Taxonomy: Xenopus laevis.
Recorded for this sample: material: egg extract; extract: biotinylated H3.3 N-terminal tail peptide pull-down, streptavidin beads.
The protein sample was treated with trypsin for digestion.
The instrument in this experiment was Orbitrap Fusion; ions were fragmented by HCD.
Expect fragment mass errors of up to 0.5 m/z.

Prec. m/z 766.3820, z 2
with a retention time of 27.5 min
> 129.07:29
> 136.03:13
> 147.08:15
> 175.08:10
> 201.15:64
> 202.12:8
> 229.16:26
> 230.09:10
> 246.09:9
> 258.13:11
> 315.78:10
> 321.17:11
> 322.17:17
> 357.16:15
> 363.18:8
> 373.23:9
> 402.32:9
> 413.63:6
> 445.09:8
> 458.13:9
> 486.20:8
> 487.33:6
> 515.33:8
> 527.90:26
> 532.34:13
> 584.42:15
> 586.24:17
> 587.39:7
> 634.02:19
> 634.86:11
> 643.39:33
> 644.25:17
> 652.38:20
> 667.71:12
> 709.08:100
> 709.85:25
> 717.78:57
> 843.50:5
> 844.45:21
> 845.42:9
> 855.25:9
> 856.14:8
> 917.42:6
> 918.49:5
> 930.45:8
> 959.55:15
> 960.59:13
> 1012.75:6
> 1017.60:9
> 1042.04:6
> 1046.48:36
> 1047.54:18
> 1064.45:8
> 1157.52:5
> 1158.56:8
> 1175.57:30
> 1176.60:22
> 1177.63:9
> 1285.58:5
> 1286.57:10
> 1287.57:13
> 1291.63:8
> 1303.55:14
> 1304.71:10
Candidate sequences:
  DIQESDEEALRVK: 0.99
Modified residues: none
Calculated monoisotopic mass: 1530.7526 Da
Precursor error: -2.0 ppm
Matched intensity: 57%
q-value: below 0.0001
Measured neutral mass: 1530.749 Da
Peaks accounted for: 129.07 = y1-H2O, 147.08 = y1, 201.15 = a2, 229.16 = b2 or y2-NH3, 246.09 = y2, 357.16 = b3, 402.32 = y3, 413.63 = y7-H2O 2+, 458.13 = a4, 486.20 = b4, 515.33 = y4, 586.24 = y5, 587.39 = y5 isotope, 643.39 = y11-H2O 2+, 652.38 = y11 2+, 709.08 = y12 2+, 844.45 = y7, 845.42 = y7 isotope, 959.55 = y8, 1046.48 = y9, 1047.54 = y9 isotope, 1157.52 = y10-H2O, 1158.56 = y10-NH3, 1175.57 = y10, 1176.60 = y10 isotope, 1285.58 = y11-H2O, 1286.57 = b11, 1303.55 = y11, 1304.71 = y11 isotope